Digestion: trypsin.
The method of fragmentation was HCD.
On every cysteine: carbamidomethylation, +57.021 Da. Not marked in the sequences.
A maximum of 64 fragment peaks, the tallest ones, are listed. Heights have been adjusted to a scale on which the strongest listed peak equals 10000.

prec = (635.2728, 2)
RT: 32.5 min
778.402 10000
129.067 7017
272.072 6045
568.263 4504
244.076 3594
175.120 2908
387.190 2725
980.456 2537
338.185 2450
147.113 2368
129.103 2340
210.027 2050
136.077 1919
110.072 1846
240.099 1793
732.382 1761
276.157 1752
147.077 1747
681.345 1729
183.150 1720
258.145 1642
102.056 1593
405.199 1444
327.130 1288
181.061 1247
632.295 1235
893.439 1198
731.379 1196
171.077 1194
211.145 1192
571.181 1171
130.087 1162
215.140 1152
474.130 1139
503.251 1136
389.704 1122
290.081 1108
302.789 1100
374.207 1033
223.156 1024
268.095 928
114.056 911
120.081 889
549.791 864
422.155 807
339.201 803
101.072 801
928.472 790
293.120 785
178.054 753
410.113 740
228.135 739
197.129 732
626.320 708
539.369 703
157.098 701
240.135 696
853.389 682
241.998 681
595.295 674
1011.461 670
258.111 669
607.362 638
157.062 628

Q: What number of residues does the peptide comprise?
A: Residues: 10.

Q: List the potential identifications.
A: ECSDPLYEEK
Confidence: almost certain

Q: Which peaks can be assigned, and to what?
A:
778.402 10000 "y6"
129.067 7017 "none"
272.072 6045 "b2-H2O"
568.263 4504 "y4"
244.076 3594 "none"
175.120 2908 "none"
387.190 2725 "y3-H2O"
980.456 2537 "y8"
338.185 2450 "none"
147.113 2368 "y1"
129.103 2340 "y1-H2O"
210.027 2050 "none"
136.077 1919 "imm(Y)"
110.072 1846 "none"
240.099 1793 "none"
732.382 1761 "none"
276.157 1752 "y2"
147.077 1747 "none"
681.345 1729 "y5"
183.150 1720 "int(PL-CO)"
258.145 1642 "y2-H2O"
102.056 1593 "a1"
405.199 1444 "y3"
327.130 1288 "none"
181.061 1247 "none"
632.295 1235 "int(PLYEE)"
893.439 1198 "y7"
731.379 1196 "none"
171.077 1194 "none"
211.145 1192 "int(PL)"
571.181 1171 "b5-H2O"
130.087 1162 "y1-NH3"
215.140 1152 "none"
474.130 1139 "b4-H2O"
503.251 1136 "int(PLYE)"
389.704 1122 "y6++"
290.081 1108 "b2"
302.789 1100 "none"
374.207 1033 "int(PLY)"
223.156 1024 "none"
268.095 928 "none"
114.056 911 "none"
120.081 889 "none"
549.791 864 "none"
422.155 807 "int(YEE)"
339.201 803 "none"
101.072 801 "none"
928.472 790 "none"
293.120 785 "none"
178.054 753 "none"
410.113 740 "none"
228.135 739 "none"
197.129 732 "none"
626.320 708 "none"
539.369 703 "none"
157.098 701 "none"
240.135 696 "none"
853.389 682 "none"
241.998 681 "none"
595.295 674 "none"
1011.461 670 "none"
258.111 669 "none"
607.362 638 "none"
157.062 628 "none"

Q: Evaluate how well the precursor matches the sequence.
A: The calculated m/z is 635.2688, so the error is +6.3 ppm.

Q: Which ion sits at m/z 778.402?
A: Assignment for m/z 778.402: y6, i.e. the last 6 residues (PLYEEK), charge 1+.

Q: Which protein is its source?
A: Thrombospondin type-1 domain-containing protein 7A (Thsd7a, Q69ZU6, Mus musculus), residues 802 to 811 (not unique: other genes encoding it, 1).